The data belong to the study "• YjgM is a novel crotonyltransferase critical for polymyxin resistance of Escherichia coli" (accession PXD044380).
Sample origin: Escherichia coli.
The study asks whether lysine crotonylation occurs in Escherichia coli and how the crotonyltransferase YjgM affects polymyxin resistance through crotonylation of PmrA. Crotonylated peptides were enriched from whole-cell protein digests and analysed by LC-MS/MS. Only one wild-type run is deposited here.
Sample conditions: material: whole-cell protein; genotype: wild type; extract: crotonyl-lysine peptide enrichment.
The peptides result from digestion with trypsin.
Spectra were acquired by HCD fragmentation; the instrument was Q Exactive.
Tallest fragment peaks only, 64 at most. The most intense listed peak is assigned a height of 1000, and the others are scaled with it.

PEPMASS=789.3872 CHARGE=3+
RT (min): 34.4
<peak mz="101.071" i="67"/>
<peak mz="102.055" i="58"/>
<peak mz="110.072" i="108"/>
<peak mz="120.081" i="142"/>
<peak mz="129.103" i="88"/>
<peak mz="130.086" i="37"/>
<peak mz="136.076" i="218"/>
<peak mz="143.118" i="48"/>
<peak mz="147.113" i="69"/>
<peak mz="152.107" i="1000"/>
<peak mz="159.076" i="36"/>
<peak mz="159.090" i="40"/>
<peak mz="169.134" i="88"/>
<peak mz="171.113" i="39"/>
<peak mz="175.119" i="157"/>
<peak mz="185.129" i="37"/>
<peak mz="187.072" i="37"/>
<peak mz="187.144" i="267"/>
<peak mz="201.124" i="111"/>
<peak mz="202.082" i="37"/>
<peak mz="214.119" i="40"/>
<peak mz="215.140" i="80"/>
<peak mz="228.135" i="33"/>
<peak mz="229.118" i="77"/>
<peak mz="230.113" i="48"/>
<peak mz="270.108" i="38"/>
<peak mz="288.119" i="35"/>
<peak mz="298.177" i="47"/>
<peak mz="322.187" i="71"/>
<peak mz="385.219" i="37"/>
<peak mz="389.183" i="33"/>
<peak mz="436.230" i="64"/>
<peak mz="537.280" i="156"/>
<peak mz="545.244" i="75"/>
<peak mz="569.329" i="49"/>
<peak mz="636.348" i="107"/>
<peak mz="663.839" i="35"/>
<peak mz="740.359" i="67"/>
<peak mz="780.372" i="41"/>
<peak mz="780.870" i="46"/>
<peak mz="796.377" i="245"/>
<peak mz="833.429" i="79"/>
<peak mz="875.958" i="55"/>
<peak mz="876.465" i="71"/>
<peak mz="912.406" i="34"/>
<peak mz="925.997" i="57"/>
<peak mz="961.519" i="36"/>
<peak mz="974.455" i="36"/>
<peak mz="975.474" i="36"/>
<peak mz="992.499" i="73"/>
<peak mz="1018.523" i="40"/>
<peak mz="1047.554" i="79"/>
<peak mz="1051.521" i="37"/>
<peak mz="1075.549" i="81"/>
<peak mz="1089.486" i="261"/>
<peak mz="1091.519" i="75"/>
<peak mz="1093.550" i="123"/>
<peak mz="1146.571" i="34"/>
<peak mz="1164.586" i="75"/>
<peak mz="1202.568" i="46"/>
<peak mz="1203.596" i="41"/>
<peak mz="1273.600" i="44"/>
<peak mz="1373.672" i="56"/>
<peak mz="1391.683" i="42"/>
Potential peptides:
#1 IDRPEEYADIATK(cr)C(cam)VTNFR | 0.99
Modified residues: crotonylation on K13 and carbamidomethylation on C14
Theoretical neutral mass: 2365.1372 Da
Precursor mass error: +1.1 ppm
Matched intensity: 44%
Backbone bonds with an ion: 14 of 18
Interpreted peaks: E immonium at 102.055, F immonium at 120.081, Y immonium at 136.076, int. AD-CO at 159.076, y1 at 175.119, int. IA at 185.129, int. AD at 187.072, a2 at 201.124, b2 at 229.118, int. TK(cr) at 298.177, y2 at 322.187, b3 at 385.219, y3 at 436.230, y4 at 537.280, b9 2+ at 545.244, y5 at 636.348, b6 at 740.359, y6 at 796.377, b8 at 974.455, y7-NH3 at 975.474, y7 at 992.499, b9 at 1089.486, y8 at 1093.550, y9-H2O at 1146.571, y9 at 1164.586, b10 at 1202.568, b11 at 1273.600